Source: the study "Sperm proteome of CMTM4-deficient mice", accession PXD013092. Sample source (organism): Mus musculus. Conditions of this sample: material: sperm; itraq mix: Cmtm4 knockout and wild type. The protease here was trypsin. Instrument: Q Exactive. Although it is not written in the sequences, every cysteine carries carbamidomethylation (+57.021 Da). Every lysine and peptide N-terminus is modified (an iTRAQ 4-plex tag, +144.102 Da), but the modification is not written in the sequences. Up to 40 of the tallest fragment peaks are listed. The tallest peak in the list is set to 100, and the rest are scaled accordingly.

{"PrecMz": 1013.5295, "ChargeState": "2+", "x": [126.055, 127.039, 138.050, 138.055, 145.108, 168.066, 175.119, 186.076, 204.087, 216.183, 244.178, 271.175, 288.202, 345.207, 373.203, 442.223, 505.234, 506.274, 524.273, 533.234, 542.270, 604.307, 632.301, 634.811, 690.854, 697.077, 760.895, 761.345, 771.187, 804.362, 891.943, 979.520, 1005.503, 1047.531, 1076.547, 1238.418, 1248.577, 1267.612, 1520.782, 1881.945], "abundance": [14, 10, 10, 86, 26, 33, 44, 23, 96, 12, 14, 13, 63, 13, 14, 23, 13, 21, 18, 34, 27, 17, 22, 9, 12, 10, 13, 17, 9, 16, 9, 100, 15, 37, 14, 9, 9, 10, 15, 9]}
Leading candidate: VFDKDGN[Ammonia-loss]GYISAAELR
Confidence in the match: 0.75
Measured neutral mass: 2025.044 Da
Fragment annotation:
ion	m/z
cleaved tag	145.108
y1	175.119
a1	216.183
b1	244.178
y2-NH3	271.175
y2	288.202
b3	506.274
int(KDGN[Ammonia-loss])	542.270
b10++	690.854
y13++	760.895
y15++	891.943
y9	979.520
b7	1047.531
y10	1076.547
y12	1248.577
b9	1267.612
y13	1520.782